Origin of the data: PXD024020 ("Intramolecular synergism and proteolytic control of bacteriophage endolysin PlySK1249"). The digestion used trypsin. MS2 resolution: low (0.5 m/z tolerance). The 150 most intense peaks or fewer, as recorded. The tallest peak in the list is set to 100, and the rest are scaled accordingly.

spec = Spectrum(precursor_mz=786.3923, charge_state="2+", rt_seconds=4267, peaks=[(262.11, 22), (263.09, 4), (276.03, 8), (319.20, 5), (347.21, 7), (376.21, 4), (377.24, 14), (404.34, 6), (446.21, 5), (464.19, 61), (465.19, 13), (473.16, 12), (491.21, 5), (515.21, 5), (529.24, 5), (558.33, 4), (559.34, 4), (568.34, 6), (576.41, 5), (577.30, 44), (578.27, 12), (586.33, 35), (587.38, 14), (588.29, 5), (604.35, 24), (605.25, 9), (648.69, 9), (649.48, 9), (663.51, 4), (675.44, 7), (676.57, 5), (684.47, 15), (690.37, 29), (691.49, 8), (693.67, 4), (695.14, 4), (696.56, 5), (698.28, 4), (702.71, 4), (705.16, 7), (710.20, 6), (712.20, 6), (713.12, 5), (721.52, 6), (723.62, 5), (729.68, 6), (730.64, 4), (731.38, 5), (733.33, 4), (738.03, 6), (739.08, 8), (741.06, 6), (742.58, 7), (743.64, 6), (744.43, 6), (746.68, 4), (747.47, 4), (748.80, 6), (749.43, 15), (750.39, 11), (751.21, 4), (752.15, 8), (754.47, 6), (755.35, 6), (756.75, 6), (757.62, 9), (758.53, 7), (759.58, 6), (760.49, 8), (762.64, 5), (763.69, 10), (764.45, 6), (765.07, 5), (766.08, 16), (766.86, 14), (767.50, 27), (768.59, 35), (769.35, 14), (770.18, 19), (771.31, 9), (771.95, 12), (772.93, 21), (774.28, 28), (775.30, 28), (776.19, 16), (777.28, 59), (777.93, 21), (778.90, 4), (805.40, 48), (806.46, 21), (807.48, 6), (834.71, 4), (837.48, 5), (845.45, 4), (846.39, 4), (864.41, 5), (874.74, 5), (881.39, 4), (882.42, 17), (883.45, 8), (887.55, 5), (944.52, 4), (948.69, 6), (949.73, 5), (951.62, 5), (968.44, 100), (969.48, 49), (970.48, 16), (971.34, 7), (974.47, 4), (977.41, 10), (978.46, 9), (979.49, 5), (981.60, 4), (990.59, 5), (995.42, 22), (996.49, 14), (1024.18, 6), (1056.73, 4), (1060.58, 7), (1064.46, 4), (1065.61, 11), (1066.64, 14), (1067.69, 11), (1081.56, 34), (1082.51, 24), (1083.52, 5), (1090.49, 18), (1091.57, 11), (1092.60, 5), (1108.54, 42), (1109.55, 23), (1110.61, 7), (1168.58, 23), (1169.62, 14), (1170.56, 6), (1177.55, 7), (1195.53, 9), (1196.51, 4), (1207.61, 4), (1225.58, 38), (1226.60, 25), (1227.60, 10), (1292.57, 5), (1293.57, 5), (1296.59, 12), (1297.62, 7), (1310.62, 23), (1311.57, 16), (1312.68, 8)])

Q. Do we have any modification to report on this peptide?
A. No modification to report.

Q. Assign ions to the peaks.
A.
ion	m/z
y2	262.11
y3	377.24
y4	464.19
y5	577.30
y6	690.37
y7	805.40
y8	968.44
y9	1081.56
y10	1168.58
y11	1225.58
y12	1296.59
y13²⁺	684.47
b3	276.03
b4	347.21
b6	491.21
b7	604.35
b8	767.50
b9	882.42
b10	995.42
b11	1108.54
b12	1195.53
b13	1310.62
y4-H2O	446.21
y11-H2O	1207.61
b6-H2O	473.16
b7-H2O	586.33
b8-H2O	749.43
b9-H2O	864.41
b10-H2O	977.41
b11-H2O	1090.49
b12-H2O	1177.55
b13-H2O	1292.57
a4	319.20
a5	376.21
prec-H2O²⁺	777.28
y4+i	465.19
y5+i	578.27
b7-H2O+i	587.38
b7+i	605.25
y6+i	691.49
y7+i	806.46
b9+i	883.45
y8+i	969.48
b10+i	996.49
y9+i	1082.51
b11-H2O+i	1091.57
b11+i	1109.55
y10+i	1169.62
b12+i	1196.51
y11+i	1226.60
y12+i	1297.62
b13+i	1311.57

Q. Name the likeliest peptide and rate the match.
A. FGAAGSLYDILSDSR, confident

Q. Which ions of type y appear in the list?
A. y2, y3, y4, y5, y6, y7, y8, y9, y10, y11, y12 and y13.